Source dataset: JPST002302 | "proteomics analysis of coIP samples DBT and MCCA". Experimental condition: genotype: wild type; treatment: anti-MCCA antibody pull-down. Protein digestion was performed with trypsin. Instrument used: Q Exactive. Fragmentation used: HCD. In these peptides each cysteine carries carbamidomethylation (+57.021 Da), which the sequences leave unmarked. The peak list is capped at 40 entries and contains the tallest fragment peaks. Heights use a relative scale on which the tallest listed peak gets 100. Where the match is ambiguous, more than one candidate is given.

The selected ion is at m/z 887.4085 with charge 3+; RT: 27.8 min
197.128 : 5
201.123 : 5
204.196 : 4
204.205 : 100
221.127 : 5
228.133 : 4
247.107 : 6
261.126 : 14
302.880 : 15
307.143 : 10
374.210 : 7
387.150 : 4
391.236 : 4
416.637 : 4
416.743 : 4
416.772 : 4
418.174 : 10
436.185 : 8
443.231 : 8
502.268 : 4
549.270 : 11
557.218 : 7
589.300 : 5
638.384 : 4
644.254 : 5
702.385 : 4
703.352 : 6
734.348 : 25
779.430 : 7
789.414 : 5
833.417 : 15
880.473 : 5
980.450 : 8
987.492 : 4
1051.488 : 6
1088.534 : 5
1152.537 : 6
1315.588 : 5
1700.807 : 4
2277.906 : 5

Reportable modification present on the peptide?
Yes, this peptide carries oxidation on M2 and oxidation on M17.

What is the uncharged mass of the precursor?
From (m/z − 1.00728) × 3 we get 2659.204 Da.

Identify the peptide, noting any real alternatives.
{"LM[+15.9949]LQSISPSDAGEYTAM[+15.9949]VGQLECK": "99%"}

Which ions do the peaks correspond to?
197.128 [b2-CH4SO], 201.123 [int. SI], 261.126 [b2], 307.143 [y2], 374.210 [b3], 387.150 [int. SPSD], 418.174 [y3-H2O], 436.185 [y3], 502.268 [b4], 549.270 [y4], 557.218 [int. PSDAGE], 589.300 [b5], 638.384 [b6-CH4SO], 702.385 [b6], 734.348 [y6], 789.414 [b7], 833.417 [y7], 980.450 [y8], 987.492 [y9-CH4SO], 1051.488 [y9], 1088.534 [b10], 1152.537 [y10], 1315.588 [y11]

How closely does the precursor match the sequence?
The computed m/z is 887.4133; the error is therefore -5.4 ppm.

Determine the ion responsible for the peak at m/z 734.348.
You are looking at y6 at m/z 734.348, which corresponds to the last 6 residues (GQLECK), charge 1+.